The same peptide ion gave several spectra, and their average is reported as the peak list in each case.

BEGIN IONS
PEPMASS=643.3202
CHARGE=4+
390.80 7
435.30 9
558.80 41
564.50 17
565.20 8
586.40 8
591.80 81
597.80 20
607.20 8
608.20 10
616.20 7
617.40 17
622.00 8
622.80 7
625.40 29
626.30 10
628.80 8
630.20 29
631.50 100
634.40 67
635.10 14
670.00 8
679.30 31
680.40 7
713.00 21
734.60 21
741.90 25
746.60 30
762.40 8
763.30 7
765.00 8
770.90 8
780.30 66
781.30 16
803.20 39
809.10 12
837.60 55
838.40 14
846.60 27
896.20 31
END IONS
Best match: DHVPM[Oxidation]IQC[Carbamidomethyl]LKPGVISVTDESSNK
Match confidence: 0.99
Matched intensity: 57% | Protein: ATP synthase subunit delta, mitochondrial (atp16, Q9P6R6) | Protein positions: 72-94 | Stretches of unproven order: D1-Q7, C8-V13
Peak annotations: 390.80: y7^2, 435.30: y4, 564.50: y5, 631.50: b17^3, 670.00: b18^3, 679.30: y6, 680.40: y6 iso1, 713.00: b19^3, 741.90: b20^3, 746.60: b13^2, 762.40: y7-H2O, 770.90: b21^3, 780.30: y7, 781.30: y7 iso1, 803.20: b14^2, 809.10: b22^3, 837.60: b7, 838.40: b7 iso1, 846.60: b15^2, 896.20: b16^2

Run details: The biological source of the sample is Schizosaccharomyces pombe. These are CID spectra. The fragment scans are low resolution (about ±0.5 m/z).